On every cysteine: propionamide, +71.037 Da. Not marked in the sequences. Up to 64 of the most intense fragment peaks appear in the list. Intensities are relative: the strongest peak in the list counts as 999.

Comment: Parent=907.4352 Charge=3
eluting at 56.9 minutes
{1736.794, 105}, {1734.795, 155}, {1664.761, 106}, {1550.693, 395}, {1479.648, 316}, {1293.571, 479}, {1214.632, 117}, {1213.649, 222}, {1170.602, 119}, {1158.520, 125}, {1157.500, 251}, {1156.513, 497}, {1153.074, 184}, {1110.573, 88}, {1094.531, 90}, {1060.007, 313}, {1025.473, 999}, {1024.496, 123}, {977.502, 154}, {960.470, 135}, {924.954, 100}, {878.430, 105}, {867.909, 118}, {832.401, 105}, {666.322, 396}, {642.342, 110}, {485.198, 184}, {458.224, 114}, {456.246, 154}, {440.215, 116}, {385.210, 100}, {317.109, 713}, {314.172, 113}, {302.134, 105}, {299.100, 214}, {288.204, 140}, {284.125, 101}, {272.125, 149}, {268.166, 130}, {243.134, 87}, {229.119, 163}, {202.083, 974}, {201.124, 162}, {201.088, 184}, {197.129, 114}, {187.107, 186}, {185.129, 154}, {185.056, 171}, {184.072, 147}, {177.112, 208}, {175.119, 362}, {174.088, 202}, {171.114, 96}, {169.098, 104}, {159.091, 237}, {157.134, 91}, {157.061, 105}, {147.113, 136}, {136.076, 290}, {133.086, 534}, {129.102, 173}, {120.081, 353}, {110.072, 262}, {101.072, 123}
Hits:
1) NSDVSVAEAIAIAWHMPFDAEQYR (confidence 0.99)
Modified residues: none
Molecular formula: C121H178N32O38S
Precursor error: +5.0 ppm
Explained intensity: 69%
Precursor neutral mass: 2719.284 Da
Marked peaks:
y8: 1025.473
b2: 202.083
b3: 317.109
y9: 1156.513
y10: 1293.571
y5: 666.322
y12: 1550.693
y1: 175.119
immonium F: 120.081
y11: 1479.648
y18^2+: 1060.007
immonium Y: 136.076
immonium H: 110.072
immonium W: 159.091
b3-18: 299.100
a2: 174.088
internal VS: 187.107
b5-18: 485.198
internal AE: 201.088
b2-17: 185.056
y14: 1734.795
internal AI: 185.129
internal AEA: 272.125
b2-18: 184.072
y17^2+: 1024.496
immonium Q: 101.072
b12: 1170.602
y14^2+: 867.909
internal EAI: 314.172
internal SDV: 302.134
internal VS-18: 169.098
internal SDV-18: 284.125
internal AEAI: 385.210
internal VA: 171.114
internal AI-28: 157.134

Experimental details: The protein sample was treated with trypsin for digestion. Spectra were acquired on Q Exactive.